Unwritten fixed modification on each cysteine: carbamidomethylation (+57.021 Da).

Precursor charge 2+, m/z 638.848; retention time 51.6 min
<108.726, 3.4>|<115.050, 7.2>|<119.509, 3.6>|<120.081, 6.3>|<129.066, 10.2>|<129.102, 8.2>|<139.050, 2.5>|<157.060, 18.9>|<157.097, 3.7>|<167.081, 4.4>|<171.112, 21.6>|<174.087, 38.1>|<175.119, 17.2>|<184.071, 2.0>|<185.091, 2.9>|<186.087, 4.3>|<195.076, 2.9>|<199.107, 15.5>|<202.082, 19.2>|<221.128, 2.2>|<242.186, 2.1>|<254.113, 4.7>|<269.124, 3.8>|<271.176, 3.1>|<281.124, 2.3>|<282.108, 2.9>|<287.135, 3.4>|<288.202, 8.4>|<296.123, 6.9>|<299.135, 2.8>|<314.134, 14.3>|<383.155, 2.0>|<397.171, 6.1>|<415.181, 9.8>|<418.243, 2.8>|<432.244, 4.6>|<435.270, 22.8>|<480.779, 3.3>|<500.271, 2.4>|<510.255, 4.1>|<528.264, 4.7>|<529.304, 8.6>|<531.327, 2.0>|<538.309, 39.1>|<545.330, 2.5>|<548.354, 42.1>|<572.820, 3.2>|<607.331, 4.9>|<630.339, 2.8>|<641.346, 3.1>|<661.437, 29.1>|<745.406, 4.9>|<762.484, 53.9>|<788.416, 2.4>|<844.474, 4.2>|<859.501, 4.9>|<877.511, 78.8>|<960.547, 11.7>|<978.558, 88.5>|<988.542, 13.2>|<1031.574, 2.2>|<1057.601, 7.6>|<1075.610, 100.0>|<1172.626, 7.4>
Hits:
1. NSPTDTILFIR - 99%
Molecular formula: C57H93N15O18; Backbone bonds with an ion: 9 of 10; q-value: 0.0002; Protein: Myosin-binding protein C, cardiac-type (MYBPC3, Q14896); Residues: 1023-1033; Residues the ladder does not order: N1-S2
Identified fragments: y(9)+ (1075.610) | y(8)+ (978.558) | y(7)+ (877.511) | y(6)+ (762.484) | y(4)+ (548.354) | y(9)++ (538.309) | a(2)+ (174.087) | y(5)+ (661.437) | y(3)+ (435.270) | PT-CO internal (171.112) | b(2)+ (202.082) | y(1)+ (175.119) | PT internal (199.107) | PTD internal (314.134) | y(8)-H2O+ (960.547) | PTDT internal (415.181) | y(9)-H2O++ (529.304) | y(2)+ (288.202) | y(9)-H2O+ (1057.601) | PTD-H2O internal (296.123) | imm(F) (120.081) | y(7)-H2O+ (859.501) | PTDTI internal (528.264) | SP-H2O internal (167.081) | SP-CO internal (157.097) | y(8)-H2O++ (480.779) | y(10)-H2O++ (572.820) | PTDTIL internal (641.346) | y(2)-NH3+ (271.176) | b(3)-NH3+ (282.108) | SP internal (185.091) | parent-NH3++ (630.339) | b(3)+ (299.135) | y(3)-NH3+ (418.243) | b(3)-H2O+ (281.124) | y(4)-NH3+ (531.327) | b(4)-NH3+ (383.155) | b(2)-H2O+ (184.071)

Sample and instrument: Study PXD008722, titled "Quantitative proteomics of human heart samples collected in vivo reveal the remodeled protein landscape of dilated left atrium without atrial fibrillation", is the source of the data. Organism: Homo sapiens. Recorded for this sample: material: right atrium biopsy; clinical group: mitral valve regurgitation; fraction: 12. Enzyme: trypsin. For these measurements the instrument was Q Exactive and fragmentation was done by HCD.